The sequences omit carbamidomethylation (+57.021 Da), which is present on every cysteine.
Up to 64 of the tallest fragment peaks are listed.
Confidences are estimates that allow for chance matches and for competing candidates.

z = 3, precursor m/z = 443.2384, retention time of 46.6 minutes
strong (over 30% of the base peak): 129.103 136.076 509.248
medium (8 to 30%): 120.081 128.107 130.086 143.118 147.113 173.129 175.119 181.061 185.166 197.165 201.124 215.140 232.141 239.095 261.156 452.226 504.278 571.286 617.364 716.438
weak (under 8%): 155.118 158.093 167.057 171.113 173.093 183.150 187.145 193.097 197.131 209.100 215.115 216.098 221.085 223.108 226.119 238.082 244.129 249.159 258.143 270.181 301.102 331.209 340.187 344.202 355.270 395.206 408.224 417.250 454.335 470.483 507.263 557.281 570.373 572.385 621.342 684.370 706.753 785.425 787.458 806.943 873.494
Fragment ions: 175.119 y1 +R, 232.141 y2 +G, 395.206 y3 +Y, 452.226 y4 +G, 509.248 y5 +G, 355.270 b3 +KII, 454.335 b4 +V, 158.093 y1-NH3, 215.115 y2-NH3, 136.076 immonium Y
Proposed peptides:
1. KIIVDSYGGYGR, probability 99%
Calculated mass: 1326.6932 Da
Intensity explained: 35%
Neutral mass: 1326.693 Da
Residues whose order the peaks leave open: K1-I3, D5-Y7

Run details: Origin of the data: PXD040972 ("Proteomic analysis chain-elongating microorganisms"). A chain-elongating enrichment culture dominated by Clostridium kluyveri was grown in batch bioreactors with ethanol as the only substrate (or with added acetate or butyrate) to test whether the catabolic stoichiometry shifts, for example to direct ethanol-to-hexanoate conversion. Whole-cell shotgun proteomics compared biomass from the inoculum with samples taken at the start of later metabolic phases of the ethanol-only batch, each injected in technical replicate. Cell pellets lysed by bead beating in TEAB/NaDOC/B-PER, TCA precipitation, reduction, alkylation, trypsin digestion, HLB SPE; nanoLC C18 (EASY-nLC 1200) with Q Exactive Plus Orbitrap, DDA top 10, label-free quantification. For digestion, trypsin was used. Ions fragmented via HCD.